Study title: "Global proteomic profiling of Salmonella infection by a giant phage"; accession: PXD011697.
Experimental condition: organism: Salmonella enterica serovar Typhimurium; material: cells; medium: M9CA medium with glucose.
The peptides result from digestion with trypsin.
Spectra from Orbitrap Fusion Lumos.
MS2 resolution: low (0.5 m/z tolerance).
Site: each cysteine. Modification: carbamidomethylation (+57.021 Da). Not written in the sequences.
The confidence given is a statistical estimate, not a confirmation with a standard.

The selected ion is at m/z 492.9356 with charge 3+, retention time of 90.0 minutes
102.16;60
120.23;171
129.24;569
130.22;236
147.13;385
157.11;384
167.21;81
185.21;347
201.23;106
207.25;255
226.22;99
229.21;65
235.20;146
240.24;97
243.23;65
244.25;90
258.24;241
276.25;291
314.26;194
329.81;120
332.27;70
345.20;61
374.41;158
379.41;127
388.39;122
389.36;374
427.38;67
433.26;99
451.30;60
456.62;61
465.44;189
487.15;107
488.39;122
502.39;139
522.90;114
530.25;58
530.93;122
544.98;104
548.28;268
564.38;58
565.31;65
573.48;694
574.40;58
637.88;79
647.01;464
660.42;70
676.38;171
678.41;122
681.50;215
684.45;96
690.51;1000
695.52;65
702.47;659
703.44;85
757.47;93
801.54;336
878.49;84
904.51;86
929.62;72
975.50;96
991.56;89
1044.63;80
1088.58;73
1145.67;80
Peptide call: PSFTDKVEAILEK (99%)
Chemical formula: C67H109N15O22
Monoisotopic mass: 1475.7872 Da
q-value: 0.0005
Cleavage: one end was not made by the enzyme
Interpreted peaks:
120.23 → imm F
129.24 → y1-H2O
147.13 → y1
157.11 → a2
185.21 → b2
258.24 → y2-H2O
276.25 → y2
314.26 → b3-H2O
329.81 → b6-H2O++
332.27 → b3
379.41 → b7-H2O++
388.39 → b7++
389.36 → y3
433.26 → b4
465.44 → y8++
487.15 → p-H2O+++
488.39 → b9++
502.39 → y4
522.90 → y9++
530.25 → b5-H2O
544.98 → b10++
548.28 → b5
564.38 → y10-H2O++
573.48 → y5 or y10++
637.88 → y11-H2O++
647.01 → y11++
676.38 → b6
681.50 → y12-H2O++
684.45 → y6-H2O
690.51 → y12++
702.47 → y6
703.44 → y6 iso1
757.47 → b7-H2O
801.54 → y7
904.51 → b8
929.62 → y8
975.50 → b9
1044.63 → y9
1088.58 → b10
1145.67 → y10